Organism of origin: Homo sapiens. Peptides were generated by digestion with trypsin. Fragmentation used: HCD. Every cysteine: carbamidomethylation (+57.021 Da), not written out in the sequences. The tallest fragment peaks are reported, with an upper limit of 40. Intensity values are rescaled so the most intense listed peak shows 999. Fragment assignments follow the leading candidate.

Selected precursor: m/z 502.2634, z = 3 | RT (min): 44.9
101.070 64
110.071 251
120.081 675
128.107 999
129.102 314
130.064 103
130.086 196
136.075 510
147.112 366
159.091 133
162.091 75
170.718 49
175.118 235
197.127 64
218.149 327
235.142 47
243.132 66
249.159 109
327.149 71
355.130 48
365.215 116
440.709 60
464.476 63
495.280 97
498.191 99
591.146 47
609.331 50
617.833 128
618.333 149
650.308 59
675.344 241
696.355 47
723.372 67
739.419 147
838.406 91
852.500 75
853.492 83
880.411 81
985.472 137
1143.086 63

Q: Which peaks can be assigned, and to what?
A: a1 at 128.107; immonium F at 120.081; y1 at 147.112; y2 at 218.149; y1-H2O at 129.102; immonium H at 110.071; y12++ at 675.344; y1-NH3 at 130.086; y11++ M+1 at 618.333; y6 at 739.419; y11++ at 617.833; y3 at 365.215; y8++ at 495.280; b8 at 880.411; y7 at 852.500; b6++ at 327.149; a2 at 243.132; b8++ at 440.709; y11-NH3++ at 609.331

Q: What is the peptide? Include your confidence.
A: (+42.01)-LDGSTHLNIFFAK
Probability correct: 99%
Also possible: none

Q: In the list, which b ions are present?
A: b6 and b8.

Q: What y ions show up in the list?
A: y1, y2, y3, y6, y7, y8, y11 and y12.

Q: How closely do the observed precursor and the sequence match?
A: Theory gives m/z 502.2647; the error is then -2.5 ppm.